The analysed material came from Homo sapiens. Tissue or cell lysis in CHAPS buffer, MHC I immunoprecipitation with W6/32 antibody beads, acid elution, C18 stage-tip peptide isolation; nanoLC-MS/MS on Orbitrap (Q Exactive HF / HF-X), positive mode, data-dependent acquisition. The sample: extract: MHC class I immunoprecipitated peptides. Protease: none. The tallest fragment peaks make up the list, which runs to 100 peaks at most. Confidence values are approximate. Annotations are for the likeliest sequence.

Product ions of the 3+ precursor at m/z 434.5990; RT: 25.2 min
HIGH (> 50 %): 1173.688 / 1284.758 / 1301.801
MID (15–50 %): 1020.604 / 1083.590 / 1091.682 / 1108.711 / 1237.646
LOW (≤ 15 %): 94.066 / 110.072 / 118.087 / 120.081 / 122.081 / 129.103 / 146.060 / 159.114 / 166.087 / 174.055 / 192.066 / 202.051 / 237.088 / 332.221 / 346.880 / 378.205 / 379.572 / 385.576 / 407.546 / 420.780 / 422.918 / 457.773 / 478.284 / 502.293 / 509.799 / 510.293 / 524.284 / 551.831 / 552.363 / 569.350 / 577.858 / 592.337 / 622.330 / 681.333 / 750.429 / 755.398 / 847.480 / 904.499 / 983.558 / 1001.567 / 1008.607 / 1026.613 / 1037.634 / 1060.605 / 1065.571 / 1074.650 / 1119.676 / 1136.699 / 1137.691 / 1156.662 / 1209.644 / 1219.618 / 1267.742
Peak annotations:
166.09	y(1)
622.33	y(5)
750.43	y(6)
847.48	y(7)
904.50	y(8)
1060.61	y(9)
1173.69	y(10)
552.36	b(5)
1037.63	b(9)
1136.70	b(10)
1156.66	y(10)-NH3
332.22	b(6)-NH3^2+
1020.60	b(9)-NH3
1119.68	b(10)-NH3
1108.71	a(10)
120.08	immonium F
First choice: KLRGPKSRNVF, almost certain
Cleavages seen: 8 of 10
Neutral mass: 1300.775 Da
Residues the ladder does not order: S7-N9